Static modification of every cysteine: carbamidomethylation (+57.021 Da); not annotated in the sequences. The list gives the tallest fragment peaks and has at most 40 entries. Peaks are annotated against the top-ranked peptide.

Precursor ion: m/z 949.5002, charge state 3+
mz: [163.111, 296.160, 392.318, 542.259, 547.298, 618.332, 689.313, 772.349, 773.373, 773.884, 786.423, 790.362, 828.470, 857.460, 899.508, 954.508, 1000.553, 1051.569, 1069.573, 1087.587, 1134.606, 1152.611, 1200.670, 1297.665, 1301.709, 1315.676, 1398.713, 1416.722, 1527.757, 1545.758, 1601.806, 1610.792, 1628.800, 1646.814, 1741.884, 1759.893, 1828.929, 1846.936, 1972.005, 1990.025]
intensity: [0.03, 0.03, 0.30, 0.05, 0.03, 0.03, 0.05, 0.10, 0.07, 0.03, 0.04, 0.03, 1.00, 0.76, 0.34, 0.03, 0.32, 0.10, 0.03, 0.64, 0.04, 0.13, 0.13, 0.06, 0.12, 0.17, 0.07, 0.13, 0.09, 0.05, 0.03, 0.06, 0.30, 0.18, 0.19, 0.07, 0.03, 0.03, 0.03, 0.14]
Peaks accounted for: y4 = 547.298 | y5 = 618.332 | y7 = 828.470 | y8 = 899.508 | y9 = 1000.553 | y10 = 1087.587 | y11 = 1200.670 | y12 = 1301.709 | y18 = 1990.025 | b7 = 786.423 | b8 = 857.460 | b9 = 954.508 | b10 = 1051.569 | b11 = 1152.611 | b12 = 1315.676 | b13 = 1416.722 | b14 = 1545.758 | b15 = 1646.814 | b16 = 1759.893 | b17 = 1846.936 | y10-H2O = 1069.573 | y18-H2O = 1972.005 | b11-H2O = 1134.606 | b12-H2O = 1297.665 | b13-H2O = 1398.713 | b14-H2O = 1527.757 | b15-H2O = 1628.800 | b16-H2O = 1741.884 | b17-H2O = 1828.929 | internal PPT = 296.160 | internal PPTYTE = 689.313
Suggested sequence: RPLGNFTAPPTYTETLSTAPLASWVR [99%]
Chemical formula: C130H200N34O38
Error: +0.9 ppm
Source protein: Synaptopodin (SYNPO, Q8N3V7)
Location: 554-579
Species: Homo sapiens
Order not shown by the fragments: R1-T7, P20-L21, S23-R26

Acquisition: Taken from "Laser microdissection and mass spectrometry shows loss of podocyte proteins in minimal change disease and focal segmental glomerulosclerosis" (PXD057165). The analysed material came from Homo sapiens. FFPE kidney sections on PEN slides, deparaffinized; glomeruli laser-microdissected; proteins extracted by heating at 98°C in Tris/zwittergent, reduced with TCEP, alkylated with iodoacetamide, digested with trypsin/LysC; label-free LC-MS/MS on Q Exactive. Experimental condition: material: kidney glomeruli (laser-microdissected, FFPE biopsy); clinical group: minimal change disease. Digested with trypsin. Note that the instrument was Q Exactive.